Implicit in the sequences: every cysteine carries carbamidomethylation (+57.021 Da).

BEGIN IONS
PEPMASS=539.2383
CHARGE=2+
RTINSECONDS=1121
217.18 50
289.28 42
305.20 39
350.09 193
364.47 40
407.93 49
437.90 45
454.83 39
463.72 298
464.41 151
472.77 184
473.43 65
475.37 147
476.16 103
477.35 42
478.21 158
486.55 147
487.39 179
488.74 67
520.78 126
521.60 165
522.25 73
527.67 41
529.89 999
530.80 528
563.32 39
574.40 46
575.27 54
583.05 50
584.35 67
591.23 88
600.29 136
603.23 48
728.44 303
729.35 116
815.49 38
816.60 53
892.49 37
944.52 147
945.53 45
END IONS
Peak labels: 350.09 -> y3; 478.21 -> y4; 487.39 -> b5; 529.89 -> p-H2O++; 574.40 -> y5-NH3; 591.23 -> y5; 600.29 -> b6; 728.44 -> b7; 729.35 -> b7 M+1; 815.49 -> b8; 944.52 -> b9; 945.53 -> b9 M+1
Top candidate: QASAEIQSED (0.99)
Monoisotopic mass: 1076.4622 Da | Mass error: -0.1 ppm | Backbone bonds with an ion: 5 of 9 | Protein: Large-conductance mechanosensitive channel (mscL, A0AAC9W3C9) | Position in protein: 141-150 | Organism: Eubacterium limosum

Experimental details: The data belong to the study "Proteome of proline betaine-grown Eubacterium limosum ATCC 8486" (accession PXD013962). This one is from Eubacterium limosum. The study asks which enzymes let the human gut acetogen Eubacterium limosum demethylate proline betaine to N-methyl proline. Cells grown on defined medium with proline betaine were profiled by proteomics, and the proteomes were compared with lactate-grown cells to find the proline betaine:tetrahydrofolate methyltransferase system. Experimental condition: strain: ATCC 8486; material: cells; medium: defined medium with 50 mM proline betaine; treatment: growth substrate proline betaine. Digestion enzyme: trypsin. Mass spectrometer used: Orbitrap Fusion. The fragment scans are low resolution (about ±0.5 m/z).